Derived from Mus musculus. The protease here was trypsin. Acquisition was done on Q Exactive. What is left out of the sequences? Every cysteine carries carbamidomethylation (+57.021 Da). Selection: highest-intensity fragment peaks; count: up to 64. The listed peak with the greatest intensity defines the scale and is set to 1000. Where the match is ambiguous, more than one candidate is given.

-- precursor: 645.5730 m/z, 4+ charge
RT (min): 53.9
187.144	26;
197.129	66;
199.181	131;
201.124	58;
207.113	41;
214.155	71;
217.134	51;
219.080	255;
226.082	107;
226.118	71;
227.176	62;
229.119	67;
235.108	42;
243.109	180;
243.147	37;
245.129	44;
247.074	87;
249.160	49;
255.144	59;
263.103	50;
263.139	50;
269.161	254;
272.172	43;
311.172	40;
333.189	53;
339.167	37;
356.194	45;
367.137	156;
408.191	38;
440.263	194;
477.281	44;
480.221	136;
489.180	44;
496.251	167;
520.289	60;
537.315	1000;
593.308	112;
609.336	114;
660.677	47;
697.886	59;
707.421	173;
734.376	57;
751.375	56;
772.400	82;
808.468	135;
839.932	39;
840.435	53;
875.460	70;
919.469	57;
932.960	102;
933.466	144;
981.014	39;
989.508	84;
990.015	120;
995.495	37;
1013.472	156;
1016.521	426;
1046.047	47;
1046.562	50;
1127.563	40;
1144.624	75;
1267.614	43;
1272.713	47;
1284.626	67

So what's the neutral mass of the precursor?
Result 2578.263 Da; calc: (m/z − 1.00728) × 4.

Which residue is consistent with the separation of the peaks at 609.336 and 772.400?
A residue mass of 163.063, that of tyrosine (Y), matches the observed gap of 163.064.

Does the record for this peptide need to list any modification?
No.

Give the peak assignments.
333.189 = y3, 496.251 = y4, 609.336 = y5, 772.400 = y6, 919.469 = y7, 1016.521 = y8, 1144.624 = y9, 1272.713 = y10, 839.932 = y13(2+), 875.460 = y14(2+), 932.960 = y15(2+), 989.508 = y16(2+), 1046.047 = y17(2+), 247.074 = b2, 489.180 = b4, 219.080 = a2, 356.194 = internal NQI, 408.191 = internal PFY, 840.435 = y13(2+) M+1, 933.466 = y15(2+) M+1, 990.015 = y16(2+) M+1

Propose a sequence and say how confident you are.
1. DMNQILDAYENKKPFYLYTGR | confident

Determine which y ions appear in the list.
y3, y4, y5, y6, y7, y8, y9, y10, y13, y14, y15, y16 and y17.